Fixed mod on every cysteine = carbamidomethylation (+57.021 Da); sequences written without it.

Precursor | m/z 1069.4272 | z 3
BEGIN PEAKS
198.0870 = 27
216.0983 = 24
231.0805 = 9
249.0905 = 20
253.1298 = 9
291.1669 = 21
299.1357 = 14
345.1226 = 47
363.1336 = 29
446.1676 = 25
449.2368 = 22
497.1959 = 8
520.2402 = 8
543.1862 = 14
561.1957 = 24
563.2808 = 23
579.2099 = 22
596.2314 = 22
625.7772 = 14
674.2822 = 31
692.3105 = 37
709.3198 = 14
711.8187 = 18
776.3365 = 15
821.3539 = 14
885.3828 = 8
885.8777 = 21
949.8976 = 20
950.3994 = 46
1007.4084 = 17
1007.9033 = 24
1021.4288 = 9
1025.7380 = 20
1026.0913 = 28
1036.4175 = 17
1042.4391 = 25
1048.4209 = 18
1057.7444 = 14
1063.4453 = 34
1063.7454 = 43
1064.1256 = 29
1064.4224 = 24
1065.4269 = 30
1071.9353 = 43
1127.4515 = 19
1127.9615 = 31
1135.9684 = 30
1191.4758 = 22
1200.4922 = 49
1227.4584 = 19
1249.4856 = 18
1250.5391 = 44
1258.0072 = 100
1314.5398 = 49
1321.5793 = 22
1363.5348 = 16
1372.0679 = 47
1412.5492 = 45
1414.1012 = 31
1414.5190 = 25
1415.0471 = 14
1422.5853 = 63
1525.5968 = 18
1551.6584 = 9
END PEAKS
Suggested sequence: GGTM[Oxidation]TDLDEQEDESMETAGKDEEENGTGSK
Probability: 0.99
Other possibilities: none
Chemical formula: C123H196N34O62S2; Theoretical neutral mass: 3205.2671 Da; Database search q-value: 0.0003; Protein's organism: Gallus gallus; Order not fixed by the main ion series: G1-T3, L7-D8, S14-M15, G19-K20, G26-T27, G28-K30
Ion assignments:
1258.01: b23^2
1422.59: y26^2
1200.49: y22^2
1314.54: y24^2
345.12: b4-18
1372.07: y25^2
950.40: y9
1250.54: y12
1071.94: y20^2
1063.75: p-17^3
692.31: y7
1063.45: p-18^3
1127.96: y21-17^2 13C
674.28: b7-18
1135.97: y21^2
1065.43: y10
363.13: b4
198.09: b3-18
446.17: b5-18
1007.90: y19^2 13C
561.20: b6-18
216.10: b3
1064.42: b10
563.28: y6
449.24: y5
579.21: b6
1191.48: y22-18^2
1321.58: y13
291.17: y3
249.09: internal-TM[Oxidation]
949.90: y18^2
1127.45: y21-17^2
1249.49: b23-17^2
711.82: y14^2
1048.42: y10-17
1007.41: y19^2
1363.53: y25-17^2
776.34: y15^2
821.35: y8
299.14: b4-64
625.78: y12^2
1551.66: y15
231.08: internal-TM[Oxidation]-18
885.38: y17^2

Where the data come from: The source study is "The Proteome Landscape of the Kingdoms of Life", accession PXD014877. Experimental condition: organism: Gallus gallus; fraction: high-pH fraction 7. Protein cleavage by trypsin. Spectra from Q Exactive, fragmentation method HCD.